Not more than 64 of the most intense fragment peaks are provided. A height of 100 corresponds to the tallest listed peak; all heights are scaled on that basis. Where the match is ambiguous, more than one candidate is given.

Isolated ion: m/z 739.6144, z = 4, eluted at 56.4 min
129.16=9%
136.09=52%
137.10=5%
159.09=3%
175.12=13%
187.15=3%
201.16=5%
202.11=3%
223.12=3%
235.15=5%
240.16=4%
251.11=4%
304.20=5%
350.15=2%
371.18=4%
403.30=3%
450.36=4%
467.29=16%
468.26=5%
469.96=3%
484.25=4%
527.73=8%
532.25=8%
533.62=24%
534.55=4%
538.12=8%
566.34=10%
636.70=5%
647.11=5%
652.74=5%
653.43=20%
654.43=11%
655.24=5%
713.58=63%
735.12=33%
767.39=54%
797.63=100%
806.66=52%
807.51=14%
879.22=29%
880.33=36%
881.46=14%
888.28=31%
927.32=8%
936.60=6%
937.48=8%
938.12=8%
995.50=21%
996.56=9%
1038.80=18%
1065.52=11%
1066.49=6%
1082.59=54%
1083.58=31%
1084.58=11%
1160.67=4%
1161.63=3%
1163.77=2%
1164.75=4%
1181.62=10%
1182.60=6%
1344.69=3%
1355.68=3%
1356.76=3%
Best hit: KEILSNLHNSSSDVSYVSDINSVYER (firm)
Modifications: none | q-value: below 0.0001 | Taxon: Homo sapiens | Measured neutral mass: 2954.428 Da | Residues the ladder does not order: K1-I3, S5-D13, V14-S15
Assignments:
- y1, 175.12
- y2, 304.20
- y3, 467.29
- y4, 566.34
- y5, 653.43
- y6, 767.39
- y7, 880.33
- y8, 995.50
- y9, 1082.59
- y10, 1181.62
- y11, 1344.69
- b3, 371.18
- b4, 484.25
- b13²⁺, 713.58
- b15²⁺, 806.66
- b15³⁺, 538.12
- b16²⁺, 888.28
- b17²⁺, 937.48
- b19²⁺, 1038.80
- y9-NH3, 1065.52
- b2-H2O, 240.16
- b22³⁺ or b15-H2O²⁺, 797.63
- p-H2O⁴⁺, 735.12
- imm(Y), 136.09
- y5 iso1, 654.43
- y7 iso1, 881.46
- y8 iso1, 996.56
- y9-NH3 iso1, 1066.49
- y9 iso1, 1083.58
- y10 iso1, 1182.60

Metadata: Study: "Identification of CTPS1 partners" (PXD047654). Species: Homo sapiens. Conditions of this sample: strain: HEK293T; material: cells; extract: GFP-Trap immunoprecipitate, on-bead tryptic digest. Digestion: trypsin. Measured on Orbitrap Fusion (HCD). Expect fragment mass errors of up to 0.5 m/z.